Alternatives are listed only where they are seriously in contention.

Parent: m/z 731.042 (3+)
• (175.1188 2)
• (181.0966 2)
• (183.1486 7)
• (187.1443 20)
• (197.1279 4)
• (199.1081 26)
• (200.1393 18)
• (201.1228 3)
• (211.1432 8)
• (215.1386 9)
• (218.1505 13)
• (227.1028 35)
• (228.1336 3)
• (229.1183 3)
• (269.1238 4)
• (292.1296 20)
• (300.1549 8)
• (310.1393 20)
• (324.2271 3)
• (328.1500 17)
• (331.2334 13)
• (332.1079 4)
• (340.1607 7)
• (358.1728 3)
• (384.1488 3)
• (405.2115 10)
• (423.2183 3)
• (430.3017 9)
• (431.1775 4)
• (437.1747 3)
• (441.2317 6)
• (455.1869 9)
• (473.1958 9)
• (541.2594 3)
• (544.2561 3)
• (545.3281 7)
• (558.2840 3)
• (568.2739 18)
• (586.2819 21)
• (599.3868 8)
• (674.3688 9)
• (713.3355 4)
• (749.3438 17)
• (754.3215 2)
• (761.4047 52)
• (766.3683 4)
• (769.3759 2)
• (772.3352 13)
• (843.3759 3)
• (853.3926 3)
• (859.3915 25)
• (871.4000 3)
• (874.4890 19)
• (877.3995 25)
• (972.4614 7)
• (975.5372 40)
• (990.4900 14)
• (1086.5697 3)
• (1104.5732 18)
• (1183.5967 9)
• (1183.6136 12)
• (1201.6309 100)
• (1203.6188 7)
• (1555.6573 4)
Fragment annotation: y2 (218.1505), y3 (331.2334), y4 (430.3017), y5 (545.3281), y6 (674.3688), y7 (761.4047), y8 (874.4890), y9 (975.5372), y10 (1104.5732), y11 (1201.6309), b5 (358.1728), b6 (473.1958), b7 (586.2819), b8 (749.3438), b9 (877.3995), b10 (990.4900), y2-H2O (200.1393), y2-NH3 (201.1228), y10-H2O (1086.5697), y11-H2O (1183.6136), b4-H2O (269.1238), b5-H2O (340.1607), b6-H2O (455.1869), b7-H2O (568.2739), b9-H2O (859.3915), b10-H2O (972.4614), a7 (558.2840), int. IP-CO (183.1486), int. TL-CO (187.1443), int. TL-H2O (197.1279), int. PE-CO (199.1081), int. IP (211.1432), int. TL (215.1386), int. PE (227.1028), int. DL (229.1183), int. YQ (292.1296), int. ADL (300.1549), int. PET-H2O (310.1393), int. PET (328.1500), int. SED (332.1079), int. LYQ (405.2115), int. SEDV (431.1775), int. IPET (441.2317)
Top candidate: AGGTADLYQIPETLSEDVLAK (prob. 99%)
Modified residues: none
Theoretical neutral mass: 2190.1056 Da
Backbone bonds with an ion: 15 of 20
Observed mass: 2190.104 Da
Order not fixed by the main ion series: A1-A5, A20-K21

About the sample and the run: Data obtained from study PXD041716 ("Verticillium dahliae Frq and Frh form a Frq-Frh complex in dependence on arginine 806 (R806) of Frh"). The origin of the sample is Verticillium dahliae JR2. The study tests whether the clock proteins Frq and Frh of the plant pathogenic fungus Verticillium dahliae form a complex, and whether this depends on arginine 806 of Frh. GFP pull-downs from strains expressing Frh-GFP or Frh(R806H)-GFP were compared with a wild-type control carrying free GFP, in three biological replicates. Sample details: strain: JR2; material: mycelium; medium: simulated xylem medium; time: 2 days; extract: GFP pull-down eluate. enzyme=trypsin. What were the spectra measured on? Q Exactive HF. Peaks come from MaxQuant's processed lists, in which most multiply charged fragments are given as 1+.